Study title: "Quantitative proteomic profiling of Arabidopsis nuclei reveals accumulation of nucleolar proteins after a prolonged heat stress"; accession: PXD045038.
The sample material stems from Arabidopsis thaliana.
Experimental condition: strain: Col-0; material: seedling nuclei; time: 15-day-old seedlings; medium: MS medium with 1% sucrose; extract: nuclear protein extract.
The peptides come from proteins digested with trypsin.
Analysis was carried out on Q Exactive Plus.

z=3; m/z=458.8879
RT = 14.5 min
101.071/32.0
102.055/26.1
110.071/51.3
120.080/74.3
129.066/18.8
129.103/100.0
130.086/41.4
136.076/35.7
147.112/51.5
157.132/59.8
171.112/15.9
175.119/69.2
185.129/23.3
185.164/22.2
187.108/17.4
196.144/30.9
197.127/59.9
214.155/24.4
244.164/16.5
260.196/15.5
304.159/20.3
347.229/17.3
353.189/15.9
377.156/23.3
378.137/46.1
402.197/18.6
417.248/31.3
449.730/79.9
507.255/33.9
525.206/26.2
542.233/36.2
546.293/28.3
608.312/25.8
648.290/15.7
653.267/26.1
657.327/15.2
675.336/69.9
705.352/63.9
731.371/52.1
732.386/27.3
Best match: QEHFQPTC(cam)SIK - secure
Precursor error: +1.5 ppm
Share of listed intensity explained: 48%
Observed mass: 1373.642 Da
Peaks accounted for: 147.11 is y1 | 260.20 is y2 | 347.23 is y3 | 507.26 is y4 | 608.31 is y5 | 705.35 is y6 | 353.19 is y6^2 | 542.23 is b4 | 129.10 is y1-18 | 130.09 is y1-17 | 377.16 is b3-18 | 378.14 is b3-17 | 525.21 is b4-17 | 653.27 is b5-17 | 101.07 is a1 | 102.06 is Imm-E | 110.07 is Imm-H | 120.08 is Imm-F